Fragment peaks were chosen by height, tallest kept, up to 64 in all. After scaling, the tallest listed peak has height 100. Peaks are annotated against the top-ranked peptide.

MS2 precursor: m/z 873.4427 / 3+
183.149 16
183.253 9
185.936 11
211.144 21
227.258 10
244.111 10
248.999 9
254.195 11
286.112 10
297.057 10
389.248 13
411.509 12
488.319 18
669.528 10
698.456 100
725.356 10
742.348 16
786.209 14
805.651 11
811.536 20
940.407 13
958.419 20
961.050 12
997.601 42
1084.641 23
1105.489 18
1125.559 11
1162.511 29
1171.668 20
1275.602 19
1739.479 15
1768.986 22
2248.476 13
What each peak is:
389.248,y3
488.319,y4
698.456,y6
811.536,y7
997.601,y9
1084.641,y10
1171.668,y11
742.348,b7
958.419,b9
1105.489,b10
1162.511,b11
1275.602,b12
940.407,b9-H2O
183.149,LP-CO internal
211.144,LP internal
Possible sequences:
- AAFSHDLSEFGLDGSSGELPLVTIR (0.99)
PTMs: none | Elemental formula: C116H180N30O39 | Theoretical neutral mass: 2617.3024 Da | Mass error: +1.5 ppm | Share of listed intensity explained: 65% | Bond coverage: 12 of 24 | Protein: Protein disulfide-isomerase (PDIA3, A0A671XUZ4) | Organism: Sparus aurata | Measured neutral mass: 2617.306 Da | Residues whose order the peaks leave open: A1-L7, S8-E9, D13-G14, G17-E18, P20-L21, T23-R25

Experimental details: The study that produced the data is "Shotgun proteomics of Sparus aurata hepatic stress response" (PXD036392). Material from Sparus aurata was analysed. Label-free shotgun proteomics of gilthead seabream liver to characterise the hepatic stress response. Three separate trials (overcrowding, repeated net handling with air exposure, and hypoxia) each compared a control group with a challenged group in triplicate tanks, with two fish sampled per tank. Digestion of the proteins employed trypsin. MS instrument: Q Exactive.